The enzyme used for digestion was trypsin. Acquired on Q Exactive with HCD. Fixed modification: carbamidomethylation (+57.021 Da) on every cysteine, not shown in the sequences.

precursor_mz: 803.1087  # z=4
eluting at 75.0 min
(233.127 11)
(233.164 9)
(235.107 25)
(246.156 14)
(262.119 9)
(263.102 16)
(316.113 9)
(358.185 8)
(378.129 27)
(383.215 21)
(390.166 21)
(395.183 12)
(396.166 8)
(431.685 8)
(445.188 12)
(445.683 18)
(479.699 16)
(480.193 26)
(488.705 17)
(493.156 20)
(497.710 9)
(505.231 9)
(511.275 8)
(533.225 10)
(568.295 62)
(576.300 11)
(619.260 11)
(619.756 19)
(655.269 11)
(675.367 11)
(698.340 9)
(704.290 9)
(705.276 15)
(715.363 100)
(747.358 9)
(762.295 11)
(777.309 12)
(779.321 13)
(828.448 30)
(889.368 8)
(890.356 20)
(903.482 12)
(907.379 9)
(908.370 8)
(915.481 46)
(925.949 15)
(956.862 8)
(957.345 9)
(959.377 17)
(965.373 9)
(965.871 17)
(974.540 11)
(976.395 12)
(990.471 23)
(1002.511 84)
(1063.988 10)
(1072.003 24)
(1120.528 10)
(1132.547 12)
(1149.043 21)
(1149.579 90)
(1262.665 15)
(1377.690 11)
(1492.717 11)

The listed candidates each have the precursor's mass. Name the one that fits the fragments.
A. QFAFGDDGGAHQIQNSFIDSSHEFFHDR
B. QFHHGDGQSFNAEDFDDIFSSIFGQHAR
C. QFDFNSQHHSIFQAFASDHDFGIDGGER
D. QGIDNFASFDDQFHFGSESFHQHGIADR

It's B: QFHHGDGQSFNAEDFDDIFSSIFGQHAR.

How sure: confident
Peak identities:
| m/z | ion |
|---|---|
| 246.156 | y(2)+ |
| 383.215 | y(3)+ |
| 511.275 | y(4)+ |
| 568.295 | y(5)+ |
| 715.363 | y(6)+ |
| 358.185 | y(6)++ |
| 828.448 | y(7)+ |
| 915.481 | y(8)+ |
| 1002.511 | y(9)+ |
| 1149.579 | y(10)+ |
| 1262.665 | y(11)+ |
| 1377.690 | y(12)+ |
| 1492.717 | y(13)+ |
| 779.321 | b(7)+ |
| 390.166 | b(7)++ |
| 907.379 | b(8)+ |
| 497.710 | b(9)++ |
| 698.340 | y(6)-NH3+ |
| 1132.547 | y(10)-NH3+ |
| 395.183 | b(3)-H2O+ |
| 396.166 | b(3)-NH3+ |
| 533.225 | b(4)-NH3+ |
| 704.290 | b(6)-H2O+ |
| 705.276 | b(6)-NH3+ |
| 762.295 | b(7)-NH3+ |
| 889.368 | b(8)-H2O+ |
| 890.356 | b(8)-NH3+ |
| 445.188 | b(8)-H2O++ |
| 445.683 | b(8)-NH3++ |
| 976.395 | b(9)-H2O+ |
| 488.705 | b(9)-H2O++ |
| 619.260 | b(11)-H2O++ |
| 619.756 | b(11)-NH3++ |
| 655.269 | b(12)-NH3++ |
| 777.309 | b(14)-NH3++ |
| 965.373 | b(17)-H2O++ |
| 965.871 | b(17)-NH3++ |
| 235.107 | int. SF |
| 262.119 | int. FN |
| 263.102 | int. DF |
| 316.113 | int. AED |
| 378.129 | int. DFD |
| 493.156 | int. DFDD |